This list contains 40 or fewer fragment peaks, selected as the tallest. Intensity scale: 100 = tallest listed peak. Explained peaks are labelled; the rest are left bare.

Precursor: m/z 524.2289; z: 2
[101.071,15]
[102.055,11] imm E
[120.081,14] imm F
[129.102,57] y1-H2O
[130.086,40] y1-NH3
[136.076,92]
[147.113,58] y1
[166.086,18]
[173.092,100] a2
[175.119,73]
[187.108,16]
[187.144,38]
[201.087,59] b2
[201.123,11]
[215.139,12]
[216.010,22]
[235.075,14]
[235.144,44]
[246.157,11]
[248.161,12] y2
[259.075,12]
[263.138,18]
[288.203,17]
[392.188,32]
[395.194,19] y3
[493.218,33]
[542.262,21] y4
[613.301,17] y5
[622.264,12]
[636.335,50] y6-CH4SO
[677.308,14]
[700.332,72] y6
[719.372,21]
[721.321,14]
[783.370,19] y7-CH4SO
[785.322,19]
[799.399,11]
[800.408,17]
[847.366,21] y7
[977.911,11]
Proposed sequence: AEM[+15.9949]SAFM[+15.9949]TK
Est. probability: 0.99
Alternatives: nothing close
Mods: oxidation on M3 and oxidation on M7 | Calculated mass: 1046.4413 Da | Precursor error: +1.9 ppm | Bonds covered: 7 of 8 | Precursor neutral mass: 1046.443 Da

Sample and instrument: Protease used: trypsin. Mass spectrometer: Q Exactive HF.